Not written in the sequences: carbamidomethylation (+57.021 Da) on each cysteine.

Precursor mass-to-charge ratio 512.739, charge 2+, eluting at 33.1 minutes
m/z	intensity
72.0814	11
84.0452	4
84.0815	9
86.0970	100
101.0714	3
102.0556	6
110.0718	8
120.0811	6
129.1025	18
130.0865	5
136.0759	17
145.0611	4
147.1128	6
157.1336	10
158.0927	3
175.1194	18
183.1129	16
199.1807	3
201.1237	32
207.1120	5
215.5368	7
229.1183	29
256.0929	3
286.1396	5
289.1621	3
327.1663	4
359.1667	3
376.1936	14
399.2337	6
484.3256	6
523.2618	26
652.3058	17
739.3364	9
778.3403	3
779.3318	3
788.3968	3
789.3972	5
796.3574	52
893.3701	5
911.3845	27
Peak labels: y1 +R = 175.1194 | y2 +N = 289.1621 | y3 +S = 376.1936 | y4 +F = 523.2618 | y5 +E = 652.3058 | y6 +S = 739.3364 | y7 +G = 796.3574 | y8 +D = 911.3845 | b2 +LD = 229.1183 | b3 +G = 286.1396 | y1-NH3 = 158.0927 | y3-NH3 = 359.1667 | y7-H2O = 778.3403 | y7-NH3 = 779.3318 | y8-H2O = 893.3701 | a2 = 201.1237 | int(GS) = 145.0611 | immonium E-H2O = 84.0452 | immonium L/I = 86.0970 | immonium E = 102.0556 | immonium F = 120.0811
Rank 1: LDGSEFSNR
Conf.: confident, 99%
Other candidates: -
Modified residues: none
Chemical formula: C42H65N13O17
Theoretical neutral mass: 1023.4621 Da
Intensity explained: 72%
Bonds covered: 8 of 8
Protein match: RRM domain-containing protein (Esi_0053_0089, D8LPT5)
Location: 248-256
Order taken from the database: none

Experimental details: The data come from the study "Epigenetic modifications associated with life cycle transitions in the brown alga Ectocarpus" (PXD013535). The analysed material came from Ectocarpus siliculosus. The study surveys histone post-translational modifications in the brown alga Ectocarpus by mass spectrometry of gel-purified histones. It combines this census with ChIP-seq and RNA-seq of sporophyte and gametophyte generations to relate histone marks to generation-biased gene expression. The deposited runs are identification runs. The sample: strain: Ec32; material: histones from isolated nuclei; extract: acid-extracted histones, SDS-PAGE gel band, protease digest. Enzyme used for proteolysis: trypsin. Run on Q Exactive HF-X, fragmented with HCD.